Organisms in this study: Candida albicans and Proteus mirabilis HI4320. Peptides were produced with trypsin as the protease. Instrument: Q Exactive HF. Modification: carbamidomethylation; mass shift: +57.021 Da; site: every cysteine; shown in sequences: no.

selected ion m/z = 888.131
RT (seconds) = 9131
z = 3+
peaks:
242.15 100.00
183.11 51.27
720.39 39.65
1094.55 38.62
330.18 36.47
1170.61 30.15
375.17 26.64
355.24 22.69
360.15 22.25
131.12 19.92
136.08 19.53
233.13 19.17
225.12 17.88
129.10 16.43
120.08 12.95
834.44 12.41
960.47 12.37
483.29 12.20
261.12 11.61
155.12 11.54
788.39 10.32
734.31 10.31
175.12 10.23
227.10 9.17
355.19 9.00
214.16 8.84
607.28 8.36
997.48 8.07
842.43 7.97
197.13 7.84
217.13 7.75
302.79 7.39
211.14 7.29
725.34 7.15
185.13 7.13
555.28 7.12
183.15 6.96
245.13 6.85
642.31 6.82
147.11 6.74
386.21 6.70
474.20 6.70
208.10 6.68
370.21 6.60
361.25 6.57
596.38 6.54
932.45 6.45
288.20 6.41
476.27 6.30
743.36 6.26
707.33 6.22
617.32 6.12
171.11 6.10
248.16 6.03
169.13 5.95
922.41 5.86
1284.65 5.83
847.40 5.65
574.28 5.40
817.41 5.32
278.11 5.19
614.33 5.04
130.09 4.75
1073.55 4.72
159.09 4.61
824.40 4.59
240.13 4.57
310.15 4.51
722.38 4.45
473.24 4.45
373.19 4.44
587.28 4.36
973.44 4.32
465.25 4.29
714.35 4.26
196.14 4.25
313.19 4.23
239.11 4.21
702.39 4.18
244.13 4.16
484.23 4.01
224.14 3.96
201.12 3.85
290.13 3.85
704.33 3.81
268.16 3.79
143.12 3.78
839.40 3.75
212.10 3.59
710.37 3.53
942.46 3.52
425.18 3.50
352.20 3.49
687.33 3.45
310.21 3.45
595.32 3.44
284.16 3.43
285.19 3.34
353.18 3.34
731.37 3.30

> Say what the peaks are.
147.11 → y1
248.16 → y2
361.25 → y3
476.27 → y4
720.39 → y6
834.44 → y7
997.48 → y8
1094.55 → y9
242.15 → b2
355.24 → b3
483.29 → b4
596.38 → b5
129.10 → y1-H2O
130.09 → y1-NH3
702.39 → y6-H2O
817.41 → y7-NH3
224.14 → b2-H2O
225.12 → b2-NH3
214.16 → a2
360.15 → int PFD
370.21 → int QIQ
373.19 → int QIM
375.17 → int PYN
473.24 → int PFDL
474.20 → int NPFD
555.28 → int PEKEA
642.31 → int PEKEAS
734.31 → int PYNPFD
120.08 → imm. F
136.08 → imm. Y

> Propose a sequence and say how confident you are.
LQIQIMPEKEASTVPYNPFDLTK
Estimated confidence: secure
Next best: none

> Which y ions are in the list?
y1, y2, y3, y4, y6, y7, y8 and y9.

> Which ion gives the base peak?
m/z 242.15 is b2: the first 2 residues (LQ), charge 1+.

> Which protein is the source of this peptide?
Catalase (katA, P42321, Proteus mirabilis), residues 258 to 280; it is shared, with other genes numbering 1.

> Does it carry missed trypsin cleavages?
1, located after K9.